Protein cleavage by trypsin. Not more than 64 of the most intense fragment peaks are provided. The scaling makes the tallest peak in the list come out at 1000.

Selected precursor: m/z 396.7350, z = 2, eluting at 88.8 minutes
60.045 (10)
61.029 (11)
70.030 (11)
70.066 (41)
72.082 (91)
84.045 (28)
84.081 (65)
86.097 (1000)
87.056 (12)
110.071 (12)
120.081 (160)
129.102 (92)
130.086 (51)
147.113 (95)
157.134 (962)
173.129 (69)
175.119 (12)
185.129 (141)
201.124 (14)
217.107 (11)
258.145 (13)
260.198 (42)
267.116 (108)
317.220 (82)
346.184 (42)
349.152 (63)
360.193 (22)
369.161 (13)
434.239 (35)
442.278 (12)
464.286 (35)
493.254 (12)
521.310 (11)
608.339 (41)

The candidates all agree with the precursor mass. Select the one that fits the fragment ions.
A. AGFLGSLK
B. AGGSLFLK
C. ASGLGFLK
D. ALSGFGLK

Candidate D.

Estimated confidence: 0.99
Peaks accounted for: 147.113: y1, 260.198: y2, 317.220: y3, 464.286: y4, 521.310: y5, 608.339: y6, 185.129: b2, 129.102: y1-18, 130.086: y1-17, 157.134: a2, 173.129: int(LS-28), 201.124: int(LS), 258.145: int(LSG), 349.152: int(SGFG), 60.045: imm. S, 84.081: imm. K-17, 86.097: imm. L/I, 120.081: imm. F